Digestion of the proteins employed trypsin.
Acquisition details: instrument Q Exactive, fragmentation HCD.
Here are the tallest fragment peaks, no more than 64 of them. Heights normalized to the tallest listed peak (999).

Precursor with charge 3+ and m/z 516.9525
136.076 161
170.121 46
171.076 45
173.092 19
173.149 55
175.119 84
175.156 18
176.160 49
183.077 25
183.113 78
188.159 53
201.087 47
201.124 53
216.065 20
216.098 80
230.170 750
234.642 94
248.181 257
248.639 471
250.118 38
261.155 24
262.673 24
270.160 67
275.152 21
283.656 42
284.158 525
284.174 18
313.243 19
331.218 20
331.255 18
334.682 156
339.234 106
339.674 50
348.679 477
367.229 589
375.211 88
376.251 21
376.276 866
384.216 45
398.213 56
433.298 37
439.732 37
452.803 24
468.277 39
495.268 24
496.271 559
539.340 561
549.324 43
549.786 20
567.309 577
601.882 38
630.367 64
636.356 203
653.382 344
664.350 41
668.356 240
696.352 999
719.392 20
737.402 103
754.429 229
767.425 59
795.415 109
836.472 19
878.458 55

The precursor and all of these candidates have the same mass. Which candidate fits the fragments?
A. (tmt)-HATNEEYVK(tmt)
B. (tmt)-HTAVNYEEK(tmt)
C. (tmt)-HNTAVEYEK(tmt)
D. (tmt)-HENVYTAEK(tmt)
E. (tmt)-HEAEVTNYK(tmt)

E
For the b and y ions, the match counts are 3 for A, 5 for B, 2 for C, 4 for D and 13 for E.

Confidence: firm, 99%
Peaks accounted for: 696.352 = b4; 376.276 = y1; 230.170 = cleaved tag; 367.229 = b1; 567.309 = b3; 539.340 = y2; 496.271 = b2; 284.158 = b3 2+; 348.679 = b4 2+; 248.639 = b2 2+; 653.382 = y3; 668.356 = a4; 754.429 = y4; 636.356 = y3-NH3; 136.076 = imm. Y; 795.415 = b5; 339.234 = a1; 737.402 = y4-NH3; 216.098 = internal-TN; 183.113 = internal-VT-H2O; 767.425 = a5; 398.213 = b5 2+; 878.458 = b6-H2O; 201.124 = internal-VT; 339.674 = b4-H2O 2+; 201.087 = internal-EA; 468.277 = a2; 439.732 = b6-H2O 2+; 183.077 = internal-EA-H2O; 275.152 = b3-H2O 2+; 173.092 = internal-EA-CO; 836.472 = y5-NH3